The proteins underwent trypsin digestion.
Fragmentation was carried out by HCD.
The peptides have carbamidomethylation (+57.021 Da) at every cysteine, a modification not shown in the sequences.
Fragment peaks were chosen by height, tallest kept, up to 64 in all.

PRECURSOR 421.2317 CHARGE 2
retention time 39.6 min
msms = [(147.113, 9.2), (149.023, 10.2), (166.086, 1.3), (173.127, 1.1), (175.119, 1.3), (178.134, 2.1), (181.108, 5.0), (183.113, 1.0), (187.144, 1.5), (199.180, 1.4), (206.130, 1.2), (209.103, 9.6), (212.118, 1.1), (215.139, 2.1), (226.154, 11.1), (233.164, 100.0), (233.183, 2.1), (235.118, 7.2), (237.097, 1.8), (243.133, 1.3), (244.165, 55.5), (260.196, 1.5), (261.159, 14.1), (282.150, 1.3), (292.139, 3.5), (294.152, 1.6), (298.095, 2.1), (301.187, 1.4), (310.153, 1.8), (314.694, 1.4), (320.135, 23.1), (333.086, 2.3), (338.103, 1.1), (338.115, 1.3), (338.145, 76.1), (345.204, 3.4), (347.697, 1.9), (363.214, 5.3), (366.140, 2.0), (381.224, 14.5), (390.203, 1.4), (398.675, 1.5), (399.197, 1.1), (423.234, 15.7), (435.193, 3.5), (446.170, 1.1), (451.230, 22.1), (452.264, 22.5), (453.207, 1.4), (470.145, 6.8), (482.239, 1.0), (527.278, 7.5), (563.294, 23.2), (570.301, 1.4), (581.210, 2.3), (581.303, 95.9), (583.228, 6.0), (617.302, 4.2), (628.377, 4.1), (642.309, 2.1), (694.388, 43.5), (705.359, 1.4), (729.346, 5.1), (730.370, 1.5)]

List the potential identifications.
#1 FLEAHPK (99%)

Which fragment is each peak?
147.113 = y_1; 181.108 = int AH-CO; 209.103 = int AH; 215.139 = int LE-CO; 226.154 = y_2-H2O; 233.164 = a_2; 235.118 = int HP; 243.133 = int LE; 244.165 = y_2; 261.159 = b_2; 282.150 = y_5-H2O(2+); 320.135 = int EAH-H2O; 338.145 = int EAH; 347.697 = y_6(2+); 363.214 = y_3-H2O; 381.224 = y_3; 390.203 = b_3; 451.230 = int LEAH; 452.264 = y_4; 563.294 = y_5-H2O; 581.303 = y_5; 694.388 = y_6